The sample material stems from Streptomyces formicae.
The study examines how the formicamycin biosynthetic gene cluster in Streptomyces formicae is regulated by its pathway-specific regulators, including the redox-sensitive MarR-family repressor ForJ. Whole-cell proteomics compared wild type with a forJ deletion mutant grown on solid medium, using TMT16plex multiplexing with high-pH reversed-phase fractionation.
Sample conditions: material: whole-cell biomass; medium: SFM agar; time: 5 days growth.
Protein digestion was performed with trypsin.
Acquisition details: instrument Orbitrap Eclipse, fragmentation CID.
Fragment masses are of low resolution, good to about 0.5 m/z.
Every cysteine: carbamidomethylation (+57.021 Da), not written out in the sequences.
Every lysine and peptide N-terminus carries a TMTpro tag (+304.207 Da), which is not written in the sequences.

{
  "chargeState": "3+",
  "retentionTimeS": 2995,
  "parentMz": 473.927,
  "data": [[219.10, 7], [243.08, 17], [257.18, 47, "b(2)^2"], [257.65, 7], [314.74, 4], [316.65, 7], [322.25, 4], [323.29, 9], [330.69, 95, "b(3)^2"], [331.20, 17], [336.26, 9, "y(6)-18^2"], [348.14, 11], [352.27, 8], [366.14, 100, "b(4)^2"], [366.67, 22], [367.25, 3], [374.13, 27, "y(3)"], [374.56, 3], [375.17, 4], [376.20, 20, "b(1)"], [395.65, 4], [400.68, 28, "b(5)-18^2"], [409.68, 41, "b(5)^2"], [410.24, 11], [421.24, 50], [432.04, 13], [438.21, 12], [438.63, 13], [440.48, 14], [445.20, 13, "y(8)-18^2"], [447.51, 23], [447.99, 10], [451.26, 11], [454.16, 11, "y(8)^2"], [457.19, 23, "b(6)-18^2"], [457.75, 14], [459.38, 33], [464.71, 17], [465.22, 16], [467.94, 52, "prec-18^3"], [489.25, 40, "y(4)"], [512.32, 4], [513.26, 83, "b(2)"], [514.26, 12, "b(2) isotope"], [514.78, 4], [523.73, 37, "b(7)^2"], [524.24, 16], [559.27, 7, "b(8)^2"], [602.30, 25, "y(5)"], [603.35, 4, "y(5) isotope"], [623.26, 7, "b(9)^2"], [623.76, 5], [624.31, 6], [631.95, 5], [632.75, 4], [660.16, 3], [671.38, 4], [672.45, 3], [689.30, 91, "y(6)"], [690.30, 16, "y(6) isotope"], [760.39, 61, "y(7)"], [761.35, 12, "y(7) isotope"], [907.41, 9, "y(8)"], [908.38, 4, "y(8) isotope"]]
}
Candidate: AHFASLDAQR
Est. probability: 99%
Calculated monoisotopic mass: 1418.7591 Da
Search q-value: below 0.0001
Observed mass: 1418.759 Da
Order not fixed by the main ion series: none